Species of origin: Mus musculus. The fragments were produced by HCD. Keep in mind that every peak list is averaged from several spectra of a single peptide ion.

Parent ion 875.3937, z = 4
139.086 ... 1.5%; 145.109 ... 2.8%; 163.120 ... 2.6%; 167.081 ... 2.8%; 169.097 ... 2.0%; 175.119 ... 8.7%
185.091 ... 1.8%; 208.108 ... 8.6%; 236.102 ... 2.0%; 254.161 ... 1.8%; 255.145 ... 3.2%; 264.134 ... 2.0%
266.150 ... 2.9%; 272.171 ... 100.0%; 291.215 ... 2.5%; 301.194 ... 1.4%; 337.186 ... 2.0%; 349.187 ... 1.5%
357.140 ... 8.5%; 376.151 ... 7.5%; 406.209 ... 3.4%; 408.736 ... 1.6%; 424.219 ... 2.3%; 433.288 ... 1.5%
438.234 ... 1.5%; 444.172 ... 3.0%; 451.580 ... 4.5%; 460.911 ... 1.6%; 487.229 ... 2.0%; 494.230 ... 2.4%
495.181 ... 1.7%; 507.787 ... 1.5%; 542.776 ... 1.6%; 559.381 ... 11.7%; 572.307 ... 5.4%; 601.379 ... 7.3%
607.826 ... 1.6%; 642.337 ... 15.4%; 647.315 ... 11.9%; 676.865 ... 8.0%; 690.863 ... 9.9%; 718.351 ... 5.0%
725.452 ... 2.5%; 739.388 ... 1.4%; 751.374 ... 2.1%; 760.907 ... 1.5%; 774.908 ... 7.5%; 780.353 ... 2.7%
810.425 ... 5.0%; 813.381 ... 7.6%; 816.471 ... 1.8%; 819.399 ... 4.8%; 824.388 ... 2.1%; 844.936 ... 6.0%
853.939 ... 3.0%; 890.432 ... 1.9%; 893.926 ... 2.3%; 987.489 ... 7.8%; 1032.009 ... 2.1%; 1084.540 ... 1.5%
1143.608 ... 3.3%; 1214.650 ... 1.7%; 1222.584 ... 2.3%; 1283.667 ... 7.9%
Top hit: (itraq4)-AAK(itraq4)PC(cam)PTEAS(ph)PPAASPSGDSS(ph)PPATAPYDPR (low) / (itraq4)-AAK(itraq4)PC(cam)PTEAS(ph)PPAAS(ph)PSGDSSPPATAPYDPR (very low) / (itraq4)-AAK(itraq4)PC(cam)PTEAS(ph)PPAASPSGDS(ph)SPPATAPYDPR (very low) / (itraq4)-AAK(itraq4)PC(cam)PTEAS(ph)PPAASPS(ph)GDSSPPATAPYDPR (very low)
Assigned peaks (first sequence): 272.171 -> y2; 642.337 -> b10-98^2; 647.315 -> y5; 559.381 -> b3; 690.863 -> b11-98^2; 175.119 -> y1; 357.140 -> int. PSGD; 1283.667 -> b10-98; 987.489 -> y9; 376.151 -> int. PYD; 774.908 -> b13-98^2; 572.307 -> b8^2; 810.425 -> b14-98^2; 718.351 -> y6; 819.399 -> y7; 1143.608 -> b8; 255.145 -> y2-17; 853.939 -> b15-98^2; 444.172 -> int. PSGDS; 266.150 -> int. PPA; 167.081 -> int. SP-18; 145.109 -> tag ion; 893.926 -> b15-18^2; 424.219 -> int. PPAAS; 1032.009 -> b19-98^2; 169.097 -> int. PA; 337.186 -> int. PPAA; 890.432 -> y8; 816.471 -> b5; 185.091 -> int. SP; 254.161 -> y2-18; 1214.650 -> b9; 607.826 -> b9^2; 542.776 -> y10^2; 408.736 -> b5^2; 1084.540 -> y10; 438.234 -> int. PPATA; 507.787 -> b7^2; 739.388 -> b12-98^2